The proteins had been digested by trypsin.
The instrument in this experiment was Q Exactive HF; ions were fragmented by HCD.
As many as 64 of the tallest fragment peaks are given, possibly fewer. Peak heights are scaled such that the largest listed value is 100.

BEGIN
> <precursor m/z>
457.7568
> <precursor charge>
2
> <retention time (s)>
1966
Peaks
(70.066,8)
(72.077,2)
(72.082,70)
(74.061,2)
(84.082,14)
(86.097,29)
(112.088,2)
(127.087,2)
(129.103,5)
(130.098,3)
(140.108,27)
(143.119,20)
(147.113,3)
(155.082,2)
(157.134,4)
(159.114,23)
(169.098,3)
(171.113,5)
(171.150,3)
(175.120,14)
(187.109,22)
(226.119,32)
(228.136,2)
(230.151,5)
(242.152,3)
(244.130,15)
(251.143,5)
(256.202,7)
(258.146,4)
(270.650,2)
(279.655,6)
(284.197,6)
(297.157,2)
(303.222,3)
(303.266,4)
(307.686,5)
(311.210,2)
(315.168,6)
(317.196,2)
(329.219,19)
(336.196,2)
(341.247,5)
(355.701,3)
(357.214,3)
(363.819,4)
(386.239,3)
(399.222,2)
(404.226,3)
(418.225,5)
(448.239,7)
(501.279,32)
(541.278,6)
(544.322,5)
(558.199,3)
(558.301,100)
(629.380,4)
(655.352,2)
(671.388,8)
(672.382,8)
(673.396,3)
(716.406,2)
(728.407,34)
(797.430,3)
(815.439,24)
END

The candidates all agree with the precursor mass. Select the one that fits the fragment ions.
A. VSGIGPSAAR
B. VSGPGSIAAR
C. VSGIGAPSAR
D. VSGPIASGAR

A, namely VSGIGPSAAR.

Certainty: 0.99
Explained peaks:
ion	m/z
immonium P	70.066
immonium V	72.082
immonium L/I	86.097
immonium R-NH3	112.088
int(GP-CO)	127.087
int(GI-CO)	143.119
int(GP)	155.082
a2	159.114
b2-H2O	169.098
int(GI)	171.113
y1	175.120
b2	187.109
b3-H2O	226.119
int(GIG)	228.136
b3	244.130
y5 2+	251.143
int(SGI)	258.146
y6-H2O 2+	270.650
y6 2+	279.655
int(SGIG)	315.168
y3	317.196
a4	329.219
y7 2+	336.196
y8-H2O 2+	355.701
b4	357.214
y9-H2O 2+	399.222
y4	404.226
y5	501.279
y6-NH3	541.278
y6	558.301
y7	671.388
y8	728.407
y9-H2O	797.430
y9	815.439